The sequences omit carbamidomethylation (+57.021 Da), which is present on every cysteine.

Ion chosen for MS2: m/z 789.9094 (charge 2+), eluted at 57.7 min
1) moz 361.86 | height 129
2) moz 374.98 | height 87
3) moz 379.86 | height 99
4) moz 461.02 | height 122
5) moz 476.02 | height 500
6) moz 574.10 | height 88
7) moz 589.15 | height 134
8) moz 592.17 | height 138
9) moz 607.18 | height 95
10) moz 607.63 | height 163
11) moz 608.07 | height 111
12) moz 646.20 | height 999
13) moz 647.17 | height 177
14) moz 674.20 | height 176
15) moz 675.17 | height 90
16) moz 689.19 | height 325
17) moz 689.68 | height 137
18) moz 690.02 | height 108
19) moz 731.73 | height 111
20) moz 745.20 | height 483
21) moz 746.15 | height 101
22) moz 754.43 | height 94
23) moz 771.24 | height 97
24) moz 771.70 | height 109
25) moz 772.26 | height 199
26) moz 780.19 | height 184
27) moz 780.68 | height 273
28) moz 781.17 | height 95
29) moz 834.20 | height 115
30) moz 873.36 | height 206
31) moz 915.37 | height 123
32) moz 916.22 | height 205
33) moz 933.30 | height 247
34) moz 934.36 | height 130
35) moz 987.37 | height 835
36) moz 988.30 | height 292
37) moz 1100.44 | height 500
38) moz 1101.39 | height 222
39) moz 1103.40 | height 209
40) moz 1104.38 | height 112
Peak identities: 374.98 y3, 476.02 y4, 589.15 y5, 646.20 y6, 745.20 y7, 873.36 y8, 987.37 y9, 1100.44 y10, 379.86 b3, 592.17 b5, 834.20 b7, 933.30 b8, 1103.40 b10, 461.02 b4-H2O, 574.10 b5-H2O, 689.19 b6-NH3, 915.37 b8-H2O, 916.22 b8-NH3, 780.68 precursor-H2O++, 647.17 y6 isotope, 746.15 y7 isotope, 934.36 b8 isotope, 988.30 y9 isotope, 1101.39 y10 isotope, 1104.38 b10 isotope
Call: YDTVINQVGITEAR - 99%
Modifications: none | Elemental formula: C68H111N19O24 | Monoisotopic mass: 1577.8049 Da | Precursor error: -0.4 ppm | Explained intensity: 78% | Cleavages seen: 9 of 13 | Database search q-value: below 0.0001 | Precursor neutral mass: 1577.804 Da | Order taken from the database: Y1-T3, E12-R14

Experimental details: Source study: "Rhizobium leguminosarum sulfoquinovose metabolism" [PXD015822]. The sample was prepared from Rhizobium cf. leguminosarum. Recorded for this sample: material: whole cell lysate; treatment: sulfoquinovose. Proteins were subjected to digestion with trypsin. Fragmentation: CID; instrument: LTQ Orbitrap Elite. Fragments were measured at unit resolution, so match them within 0.5 m/z.